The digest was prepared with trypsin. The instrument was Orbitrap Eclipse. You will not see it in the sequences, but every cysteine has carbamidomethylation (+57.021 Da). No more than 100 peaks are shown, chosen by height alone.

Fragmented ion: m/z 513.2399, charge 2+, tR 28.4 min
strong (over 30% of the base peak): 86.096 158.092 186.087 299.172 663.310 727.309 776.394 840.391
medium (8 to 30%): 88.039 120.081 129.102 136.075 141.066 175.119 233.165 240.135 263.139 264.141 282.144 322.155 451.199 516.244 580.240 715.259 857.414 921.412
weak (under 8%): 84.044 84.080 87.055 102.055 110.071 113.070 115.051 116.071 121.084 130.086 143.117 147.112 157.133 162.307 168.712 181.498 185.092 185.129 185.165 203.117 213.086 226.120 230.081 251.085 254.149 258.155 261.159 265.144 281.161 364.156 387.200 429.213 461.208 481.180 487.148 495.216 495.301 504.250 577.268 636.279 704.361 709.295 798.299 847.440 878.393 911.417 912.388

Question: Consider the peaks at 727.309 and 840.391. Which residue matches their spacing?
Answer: The gap is 113.082, which matches leucine or isoleucine (L/I), residue mass 113.084.

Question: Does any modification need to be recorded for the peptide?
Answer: Yes. The peptide carries the following: oxidation on M7.

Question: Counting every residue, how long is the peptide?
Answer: 8 amino acid residues.

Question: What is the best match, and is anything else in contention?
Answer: NAIFEEM[Oxidation]R
Posterior probability: 99%

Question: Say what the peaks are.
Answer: 84.04 = imm. E-H2O | 86.10 = imm. L/I | 87.06 = a1 | 102.06 = imm. E | 120.08 = imm. F | 121.08 = imm. F iso1 | 157.13 = int. AI-CO | 158.09 = a2 | 175.12 = y1 | 185.13 = int. AI | 186.09 = b2 | 233.17 = int. IF-CO | 258.16 = y2-CH4SO | 261.16 = int. IF | 281.16 = b3-H2O | 282.14 = b3-NH3 | 299.17 = b3 | 322.16 = y2 | 364.16 = y5²⁺ | 387.20 = y3-CH4SO | 429.21 = b4-NH3 | 451.20 = y3 | 516.24 = y4-CH4SO | 580.24 = y4 | 663.31 = y5-CH4SO | 709.30 = y5-H2O | 727.31 = y5 | 776.39 = y6-CH4SO | 840.39 = y6